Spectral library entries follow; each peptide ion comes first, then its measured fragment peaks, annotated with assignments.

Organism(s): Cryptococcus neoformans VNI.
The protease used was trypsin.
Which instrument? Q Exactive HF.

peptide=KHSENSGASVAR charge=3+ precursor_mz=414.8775
60.05 18 Imm-S
70.03 4
72.08 10 Imm-V
84.08 16 Imm-K-NH3
87.06 7 Imm-N
101.07 5 internal-GA-CO
110.07 12 Imm-H
129.07 7 internal-GA
129.10 21
145.06 7 internal-SG
147.11 6
158.09 4 y1-NH3+
159.11 11 internal-SV-CO
175.12 14 y1+
187.11 7 internal-SV
212.59 22
215.11 5
216.10 5 internal-SGA
216.63 10 y4++
218.15 6
229.13 6 y2-NH3+
231.12 8
239.11 5
244.17 5
246.16 36 y2+
266.16 5 b2+
290.13 4 b5-NH3++
324.64 7
345.22 31 y3+
353.15 9
361.66 5 b7-H2O++
362.16 5 b7-NH3++
370.67 7 b7++
397.18 4 b8-H2O++
397.67 4 b8-NH3++
432.26 100 y4+
503.29 37 y5+
560.31 35 y6+
596.28 6 b5+
647.35 6 y7+
Conf.: 99%

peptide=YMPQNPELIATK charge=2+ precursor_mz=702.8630
70.07 20 Imm-P
72.08 6
74.06 1 Imm-T
84.08 3 Imm-K-NH3
86.10 9 Imm-L/I
90.06 2
115.09 4
120.08 1
129.10 5 y1-H2O+
136.08 23 Imm-Y
143.12 2
147.11 6 y1+
171.11 2
185.16 3
197.13 2
198.12 4 internal-PQ-CO
212.95 15
213.16 2
215.14 2 internal-EL-CO
219.11 28
226.12 32 internal-PQ
243.13 2 internal-EL
244.17 4
248.16 4 y2+
251.10 2
253.12 3
267.12 63 a2+
295.11 20 b2+
304.03 2
319.20 9 y3+
340.16 19 internal-PQN
432.28 3 y4+
545.37 2 y5+
547.30 7 y10-NH3++
555.81 100 y10++
590.33 2
621.33 3 y11++
771.46 11 y7+
885.50 4 y8+
1110.61 1 y10+
Conf.: 99%